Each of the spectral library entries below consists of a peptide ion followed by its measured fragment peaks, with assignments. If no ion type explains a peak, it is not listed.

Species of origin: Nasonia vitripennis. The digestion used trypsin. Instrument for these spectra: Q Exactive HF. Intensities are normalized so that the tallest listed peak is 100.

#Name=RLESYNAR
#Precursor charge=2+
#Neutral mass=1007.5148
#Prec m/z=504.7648
Peak  m/z  intensità  assegnazione
1  86.097  21  immonium L/I
2  112.087  15  immonium R-17
3  136.075  4  immonium Y
4  157.108  11  y1-18
5  158.091  18  y1-17
6  175.119  40  y1
7  229.129  4  y2-17
8  399.232  13  b3
9  495.761  9  p-18^2
10  496.250  100  p-17^2
11  610.296  20  y5
12  649.328  9  b5
13  739.331  14  y6
14  763.370  15  b6
15  806.413  12  a7
16  834.412  9  b7
17  852.424  16  y7
Confidence: high

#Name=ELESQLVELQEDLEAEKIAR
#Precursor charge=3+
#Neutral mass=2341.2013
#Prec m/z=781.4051
Peak  m/z  intensità  assegnazione
1  175.119  20  y1
2  215.139  100  a2
3  216.098  34  internal SQ
4  225.123  48  b2-18
5  229.118  25  internal VE
6  242.150  18  internal QL
7  243.133  40  b2
8  246.155  18  y2
9  329.181  19  internal SQL
10  342.202  17  internal LVE
11  354.165  34  b3-18
12  441.197  19  b4-18
13  458.224  19  internal LESQ
14  487.334  18  y4
15  569.255  22  b5-18
16  642.333  16  y11-18^2
17  642.828  20  y11-17^2
18  651.338  23  y11^2
19  682.341  21  b6-18
20  687.418  37  y6
21  707.879  38  y12^2
22  763.397  30  y13-18^2
23  772.401  71  y13^2
24  816.459  32  y7
25  821.935  77  y14^2
26  878.477  53  y15^2
27  929.546  31  y8
28  986.022  30  y17^2
29  1044.568  46  y9
30  1050.545  21  y18^2
31  1173.611  63  y10
32  1301.667  43  y11
33  1414.752  33  y12
34  1543.800  30  y13
Confidence: high